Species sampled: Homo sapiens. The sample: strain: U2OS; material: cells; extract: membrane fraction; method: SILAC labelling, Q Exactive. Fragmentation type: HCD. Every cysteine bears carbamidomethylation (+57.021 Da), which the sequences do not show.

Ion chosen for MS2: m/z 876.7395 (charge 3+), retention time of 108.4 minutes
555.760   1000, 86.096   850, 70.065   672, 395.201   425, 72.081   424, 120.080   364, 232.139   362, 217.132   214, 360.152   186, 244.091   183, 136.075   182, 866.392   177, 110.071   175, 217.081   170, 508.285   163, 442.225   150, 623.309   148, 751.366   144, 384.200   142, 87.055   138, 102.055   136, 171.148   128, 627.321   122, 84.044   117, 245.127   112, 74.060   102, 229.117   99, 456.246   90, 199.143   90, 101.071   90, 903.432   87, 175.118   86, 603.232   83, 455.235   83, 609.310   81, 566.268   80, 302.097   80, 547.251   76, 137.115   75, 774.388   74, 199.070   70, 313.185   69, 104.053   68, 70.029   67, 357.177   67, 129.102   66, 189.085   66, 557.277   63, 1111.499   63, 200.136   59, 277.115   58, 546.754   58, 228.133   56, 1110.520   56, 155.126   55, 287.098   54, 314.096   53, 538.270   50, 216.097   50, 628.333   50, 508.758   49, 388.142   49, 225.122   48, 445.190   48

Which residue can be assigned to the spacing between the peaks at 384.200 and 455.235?
The spacing comes out at 71.035. That corresponds to alanine (A), residue mass 71.037.

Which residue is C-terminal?
Arginine, symbol R.

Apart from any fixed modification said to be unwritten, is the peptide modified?
Nope.

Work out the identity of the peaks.
175.12,y1
232.14,y2
395.20,y3
508.29,y4
623.31,y5
751.37,y6
866.39,y7
1110.52,y9
555.76,y9++
384.20,b3
455.24,b4
627.32,b6
774.39,b7
903.43,b8
508.76,b9++
566.27,b10++
546.75,y9-H2O++
547.25,y9-NH3++
538.27,b5-H2O
609.31,b6-H2O
189.09,int(DT-CO)
199.07,int(DT-H2O)
216.10,int(DQ-CO)
217.08,int(DT)
217.13,int(PF-CO)
229.12,int(LD)
244.09,int(DQ)
245.13,int(PF)
277.12,int(FE)
287.10,int(DGN)
357.18,int(QDI)
360.15,int(PFD)
388.14,int(TDGN)
445.19,int(LDTD)
603.23,int(PFDQD)
70.07,immonium P
72.08,immonium V
74.06,immonium T
84.04,immonium E-H2O
86.10,immonium L/I
87.06,immonium N
101.07,immonium Q
102.06,immonium E
110.07,immonium H
120.08,immonium F
136.08,immonium Y

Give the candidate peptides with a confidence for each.
VFHATAFELDTDGNPFDQDIYGR - 99%

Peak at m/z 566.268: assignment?
Peak m/z 566.268 -> b10++: the first 10 residues (VFHATAFELD), charge 2+.

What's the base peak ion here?
m/z 555.760 corresponds to y9++, i.e. the last 9 residues (PFDQDIYGR), charge 2+.

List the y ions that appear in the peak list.
y1, y2, y3, y4, y5, y6, y7 and y9.

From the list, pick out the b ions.
b3, b4, b6, b7, b8, b9 and b10.